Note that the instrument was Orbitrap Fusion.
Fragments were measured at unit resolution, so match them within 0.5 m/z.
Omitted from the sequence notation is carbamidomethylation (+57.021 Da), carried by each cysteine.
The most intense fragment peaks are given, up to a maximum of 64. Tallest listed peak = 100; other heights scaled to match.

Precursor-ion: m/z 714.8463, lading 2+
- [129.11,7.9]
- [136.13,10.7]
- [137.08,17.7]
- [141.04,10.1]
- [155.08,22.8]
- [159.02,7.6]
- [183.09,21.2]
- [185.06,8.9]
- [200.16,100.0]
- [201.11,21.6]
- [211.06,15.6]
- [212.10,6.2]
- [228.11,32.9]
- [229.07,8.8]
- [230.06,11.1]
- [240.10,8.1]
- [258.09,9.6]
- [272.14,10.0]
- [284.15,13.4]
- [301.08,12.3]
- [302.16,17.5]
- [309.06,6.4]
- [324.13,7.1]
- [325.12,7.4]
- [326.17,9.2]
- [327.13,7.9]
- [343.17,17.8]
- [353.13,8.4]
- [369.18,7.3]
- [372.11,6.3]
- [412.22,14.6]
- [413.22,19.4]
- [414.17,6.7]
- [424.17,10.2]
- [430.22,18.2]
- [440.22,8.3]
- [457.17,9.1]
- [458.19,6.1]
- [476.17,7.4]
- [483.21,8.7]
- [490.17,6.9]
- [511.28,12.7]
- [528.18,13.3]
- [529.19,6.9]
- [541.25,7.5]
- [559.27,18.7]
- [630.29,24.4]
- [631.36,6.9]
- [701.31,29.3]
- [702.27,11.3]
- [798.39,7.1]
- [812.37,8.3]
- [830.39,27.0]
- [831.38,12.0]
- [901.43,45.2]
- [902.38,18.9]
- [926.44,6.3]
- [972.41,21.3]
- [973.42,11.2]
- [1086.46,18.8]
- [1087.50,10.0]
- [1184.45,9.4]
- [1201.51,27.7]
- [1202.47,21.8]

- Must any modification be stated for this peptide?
  Yes. To be listed: a heavy SILAC label on K13.

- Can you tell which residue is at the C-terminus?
  Lysine, symbol K.

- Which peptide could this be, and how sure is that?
  NLDNAAEAAEQFK[+8.0142]
Probability: 99%

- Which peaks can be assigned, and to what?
  155.08 y(1) +K[+8.0142]
302.16 y(2) +F
430.22 y(3) +Q
559.27 y(4) +E
630.29 y(5) +A
701.31 y(6) +A
830.39 y(7) +E
901.43 y(8) +A
972.41 y(9) +A
1086.46 y(10) +N
1201.51 y(11) +D
228.11 b(2) +NL
343.17 b(3) +D
457.17 b(4) +N
528.18 b(5) +A
137.08 y(1)-18
284.15 y(2)-18
412.22 y(3)-18
413.22 y(3)-17
541.25 y(4)-18
812.37 y(7)-18
1184.45 y(11)-17
211.06 b(2)-17
325.12 b(3)-18
326.17 b(3)-17
440.22 b(4)-17
511.28 b(5)-17
200.16 a(2)
414.17 y(3)-17 M+1
631.36 y(5) M+1
702.27 y(6) M+1
831.38 y(7) M+1
902.38 y(8) M+1
973.42 y(9) M+1
1087.50 y(10) M+1
1202.47 y(11) M+1

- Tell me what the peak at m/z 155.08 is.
  m/z 155.08 corresponds to y(1), i.e. the last residue (K), charge 1+.

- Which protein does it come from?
  DnaJ homolog subfamily C member 21 (DNAJC21, Q5F1R6), residues 35 to 47.

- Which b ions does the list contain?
  b2, b3, b4 and b5.

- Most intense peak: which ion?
  For m/z 200.16, the assignment is a(2): the first 2 residues (NL), charge 1+, minus CO.